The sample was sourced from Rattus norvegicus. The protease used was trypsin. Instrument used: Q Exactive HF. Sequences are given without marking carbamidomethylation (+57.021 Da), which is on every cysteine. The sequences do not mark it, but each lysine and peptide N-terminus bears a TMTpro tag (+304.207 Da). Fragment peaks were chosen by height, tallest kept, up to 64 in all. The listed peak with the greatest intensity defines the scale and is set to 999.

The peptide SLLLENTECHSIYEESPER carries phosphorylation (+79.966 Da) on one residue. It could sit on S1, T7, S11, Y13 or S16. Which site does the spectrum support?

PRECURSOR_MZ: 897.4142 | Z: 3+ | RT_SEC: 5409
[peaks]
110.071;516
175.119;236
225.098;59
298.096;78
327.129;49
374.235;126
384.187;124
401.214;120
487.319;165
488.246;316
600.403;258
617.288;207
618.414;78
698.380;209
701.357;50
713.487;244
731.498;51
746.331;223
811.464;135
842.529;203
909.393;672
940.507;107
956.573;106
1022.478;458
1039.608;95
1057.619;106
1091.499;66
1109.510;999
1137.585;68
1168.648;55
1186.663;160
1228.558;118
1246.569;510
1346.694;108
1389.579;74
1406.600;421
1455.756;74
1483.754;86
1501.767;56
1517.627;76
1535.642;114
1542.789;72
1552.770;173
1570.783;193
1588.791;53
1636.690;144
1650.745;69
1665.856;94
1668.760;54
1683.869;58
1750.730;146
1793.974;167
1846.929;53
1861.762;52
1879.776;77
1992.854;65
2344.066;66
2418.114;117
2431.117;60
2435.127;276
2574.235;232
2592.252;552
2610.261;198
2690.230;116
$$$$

The ion evidence from b3 at 698.380, y13 at 1636.690 and y14 at 1750.730 matches a modified S1 and not a modification on T7. The evidence from y9 at 1109.510, y10 at 1246.569 and y11 at 1406.600 fits S1 and not S11. When tested against y7 at 909.393, y9 at 1109.510 and y10 at 1246.569, the placement at S1 holds and the placement at Y13 does not. The modified residue is S1: S[Phospho]LLLENTECHSIYEESPER.

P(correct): 99%
Explained peaks: 110.071 -> immonium H, 175.119 -> y1, 225.098 -> int(HS), 298.096 -> int(CH), 384.187 -> y3-17, 401.214 -> y3, 487.319 -> b2-98, 488.246 -> y4, 600.403 -> b3-98, 617.288 -> y5, 698.380 -> b3, 713.487 -> b4-98, 746.331 -> y6, 811.464 -> b4, 842.529 -> b5-98, 909.393 -> y7, 940.507 -> b5, 956.573 -> b6-98, 1022.478 -> y8, 1057.619 -> b7-98, 1091.499 -> y9-18, 1109.510 -> y9, 1137.585 -> b7-18, 1186.663 -> b8-98, 1228.558 -> y10-18, 1246.569 -> y10, 1346.694 -> b9-98, 1389.579 -> y11-17, 1406.600 -> y11, 1483.754 -> b10-98, 1517.627 -> y12-18, 1535.642 -> y12, 1570.783 -> b11-98, 1636.690 -> y13, 1650.745 -> b11-18, 1668.760 -> b11, 1683.869 -> b12-98, 1750.730 -> y14, 1846.929 -> b13-98, 1861.762 -> y15-18, 1879.776 -> y15, 1992.854 -> y16, 2690.230 -> precursor